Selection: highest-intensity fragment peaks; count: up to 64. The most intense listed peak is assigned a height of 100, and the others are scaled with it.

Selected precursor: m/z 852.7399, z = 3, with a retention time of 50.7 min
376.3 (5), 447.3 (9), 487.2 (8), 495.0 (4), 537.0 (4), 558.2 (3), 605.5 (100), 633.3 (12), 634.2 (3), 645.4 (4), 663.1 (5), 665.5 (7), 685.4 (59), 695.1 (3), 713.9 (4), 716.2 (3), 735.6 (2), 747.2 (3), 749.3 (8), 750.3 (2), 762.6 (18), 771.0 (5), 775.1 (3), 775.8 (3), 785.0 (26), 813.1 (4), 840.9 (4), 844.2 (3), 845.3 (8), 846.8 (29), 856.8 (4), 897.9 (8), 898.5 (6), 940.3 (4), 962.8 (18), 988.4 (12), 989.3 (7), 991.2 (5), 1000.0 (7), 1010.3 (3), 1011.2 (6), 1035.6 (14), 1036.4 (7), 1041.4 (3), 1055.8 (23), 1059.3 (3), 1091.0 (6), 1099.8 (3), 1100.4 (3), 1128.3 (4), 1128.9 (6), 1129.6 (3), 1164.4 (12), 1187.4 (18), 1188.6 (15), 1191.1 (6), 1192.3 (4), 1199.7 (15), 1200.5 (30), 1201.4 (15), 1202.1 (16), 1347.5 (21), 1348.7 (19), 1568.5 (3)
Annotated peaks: {"685.4": "b(13)++", "846.8": "precursor-H2O+++", "785.0": "b(16)++", "1055.8": "b(21)++", "762.6": "y(14)++ or y(5)", "962.8": "b(19)++", "1187.4": "y(10)", "1188.6": "y(10) isotope", "1035.6": "y(20)++", "988.4": "y(7)", "633.3": "y(4)", "447.3": "y(2)", "487.2": "b(3)", "749.3": "b(15)++", "845.3": "b(7)", "897.9": "b(18)++", "989.3": "y(7) isotope", "1000.0": "y(19)++", "663.1": "y(11)++", "376.3": "y(1)", "713.9": "b(14)++", "645.4": "b(5)", "813.1": "y(15)++", "716.2": "b(6)", "775.8": "b(16)-H2O++", "1059.3": "y(8)", "634.2": "y(4) isotope", "1568.5": "b(16)"}
Candidate: (+229.16)-AGEASAESTGAADGAAPEEGEAK(+229.16) with a sodium ion in place of a proton (+21.982 Da) (unlocalised) (highly likely)
Protein's organism: Mus musculus | Observed mass: 2555.198 Da

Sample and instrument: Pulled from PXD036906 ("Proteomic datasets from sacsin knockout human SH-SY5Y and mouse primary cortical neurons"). Sample origin: Mus musculus. The protease here was trypsin. Fragmentation technique: CID. Fragment m/z values are accurate only to about 0.5.